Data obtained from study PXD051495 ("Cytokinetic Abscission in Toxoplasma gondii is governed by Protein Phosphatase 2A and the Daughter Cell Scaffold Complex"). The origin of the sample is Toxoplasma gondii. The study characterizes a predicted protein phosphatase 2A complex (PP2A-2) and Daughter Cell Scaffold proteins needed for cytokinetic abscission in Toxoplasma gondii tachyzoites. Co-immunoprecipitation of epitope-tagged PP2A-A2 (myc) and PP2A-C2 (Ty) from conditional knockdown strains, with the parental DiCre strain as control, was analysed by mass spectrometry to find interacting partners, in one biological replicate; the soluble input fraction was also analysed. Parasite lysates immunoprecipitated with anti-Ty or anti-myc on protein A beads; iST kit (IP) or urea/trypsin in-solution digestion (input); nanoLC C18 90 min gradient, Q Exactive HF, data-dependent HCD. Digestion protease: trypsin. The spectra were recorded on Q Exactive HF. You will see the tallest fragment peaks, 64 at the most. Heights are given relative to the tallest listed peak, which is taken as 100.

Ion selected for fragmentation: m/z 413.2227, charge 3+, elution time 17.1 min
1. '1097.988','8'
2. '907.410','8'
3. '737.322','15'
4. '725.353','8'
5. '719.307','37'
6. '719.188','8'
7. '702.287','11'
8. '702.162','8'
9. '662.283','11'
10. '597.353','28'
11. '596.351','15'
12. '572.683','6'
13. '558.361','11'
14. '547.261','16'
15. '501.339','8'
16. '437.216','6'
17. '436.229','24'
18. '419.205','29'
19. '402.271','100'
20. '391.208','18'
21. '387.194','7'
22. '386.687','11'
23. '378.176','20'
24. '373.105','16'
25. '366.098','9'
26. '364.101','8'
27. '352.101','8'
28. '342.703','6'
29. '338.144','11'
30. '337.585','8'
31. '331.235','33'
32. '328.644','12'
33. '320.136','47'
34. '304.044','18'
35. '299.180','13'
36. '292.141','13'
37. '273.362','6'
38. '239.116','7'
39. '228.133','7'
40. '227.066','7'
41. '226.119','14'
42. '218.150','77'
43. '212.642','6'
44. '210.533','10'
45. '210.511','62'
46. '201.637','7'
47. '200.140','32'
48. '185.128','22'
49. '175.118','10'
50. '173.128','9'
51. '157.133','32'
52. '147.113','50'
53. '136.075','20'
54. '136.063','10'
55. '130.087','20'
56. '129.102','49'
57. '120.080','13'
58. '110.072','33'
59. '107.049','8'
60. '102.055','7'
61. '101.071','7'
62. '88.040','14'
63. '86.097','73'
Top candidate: EAHVQDGVALAK
Probability: 99%
Modified residues: none
Chemical formula: C53H88N16O18
Explained intensity: 63%
Bond coverage: 8 of 11
From protein: Creatinase domain-containing protein (TGME49_261600, S8GLZ3)
Order not shown by the fragments: E1-H3, Q5-D6
Assigned peaks: {"86.10": "imm L/I", "88.04": "imm D", "101.07": "imm Q", "102.06": "a1", "110.07": "imm H", "129.10": "y1-H2O", "130.09": "y1-NH3", "147.11": "y1", "157.13": "int(AL-CO)", "185.13": "int(AL)", "200.14": "y2-H2O", "201.64": "y4++", "218.15": "y2", "228.13": "int(VQ)", "320.14": "b3-H2O", "331.24": "y3", "338.14": "b3", "402.27": "y4", "419.21": "b4-H2O", "436.23": "int(AHVQ)", "437.22": "b4", "501.34": "y5", "547.26": "b5-H2O", "558.36": "y6", "662.28": "b6-H2O", "719.31": "b7-H2O", "737.32": "b7"}